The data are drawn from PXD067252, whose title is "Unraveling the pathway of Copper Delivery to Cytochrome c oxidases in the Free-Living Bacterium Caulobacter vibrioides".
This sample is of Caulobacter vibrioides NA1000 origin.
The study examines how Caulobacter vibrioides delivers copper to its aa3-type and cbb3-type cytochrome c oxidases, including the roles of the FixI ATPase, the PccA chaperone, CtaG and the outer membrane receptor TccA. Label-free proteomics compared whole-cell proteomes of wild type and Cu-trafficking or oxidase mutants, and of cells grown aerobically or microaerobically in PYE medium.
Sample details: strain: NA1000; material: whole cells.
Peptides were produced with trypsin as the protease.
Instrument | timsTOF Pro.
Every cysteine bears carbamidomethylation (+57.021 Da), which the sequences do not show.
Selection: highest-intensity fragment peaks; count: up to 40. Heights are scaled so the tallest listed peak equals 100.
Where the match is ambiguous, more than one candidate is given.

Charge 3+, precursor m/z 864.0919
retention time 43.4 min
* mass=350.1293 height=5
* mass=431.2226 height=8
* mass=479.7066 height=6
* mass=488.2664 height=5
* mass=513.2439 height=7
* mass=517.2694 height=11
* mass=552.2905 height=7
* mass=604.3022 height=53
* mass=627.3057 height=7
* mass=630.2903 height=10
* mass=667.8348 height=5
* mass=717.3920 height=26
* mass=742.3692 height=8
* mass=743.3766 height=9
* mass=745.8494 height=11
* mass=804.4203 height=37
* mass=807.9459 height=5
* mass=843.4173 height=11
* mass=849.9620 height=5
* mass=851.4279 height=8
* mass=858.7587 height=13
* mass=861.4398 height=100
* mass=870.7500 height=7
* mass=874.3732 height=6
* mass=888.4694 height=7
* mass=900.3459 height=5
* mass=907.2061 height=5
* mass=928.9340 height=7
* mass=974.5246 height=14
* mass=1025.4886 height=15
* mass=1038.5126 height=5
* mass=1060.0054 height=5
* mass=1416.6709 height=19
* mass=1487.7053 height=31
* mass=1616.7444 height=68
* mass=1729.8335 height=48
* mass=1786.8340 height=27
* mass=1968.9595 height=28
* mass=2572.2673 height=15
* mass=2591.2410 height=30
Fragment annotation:
517.27: y4
604.30: y5 +S
717.39: y6 +L
804.42: y7 +S
861.44: y8 +G
431.22: y8(2+)
974.52: y9 +I
552.29: y10(2+) +E
742.37: b6
1025.49: b9 +PAD
513.24: b9(2+)
627.31: b11(2+) +LD
1416.67: b12 +Y
1487.71: b13 +A
1616.74: b14 +E
1729.83: b15 +I
1786.83: b16 +G
843.42: y8-H2O
928.93: b17-NH3(2+)
1968.96: b18-H2O
Candidate: DEDLRLPADLDYAEIGSLSNEVR
Estimated probability: 99%
Formula: C110H176N30O42 | Monoisotopic mass: 2589.2558 Da | Explained intensity: 76% | Bond coverage: 11 of 22 | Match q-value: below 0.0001 | Source protein: tRNA uridine 5-carboxymethylaminomethyl modification enzyme MnmG (mnmG, B8GW33) | Location: 558-580 | Organism: Caulobacter vibrioides | Order taken from the database: D1-L6, P7-D9, L10-D11, N20-R23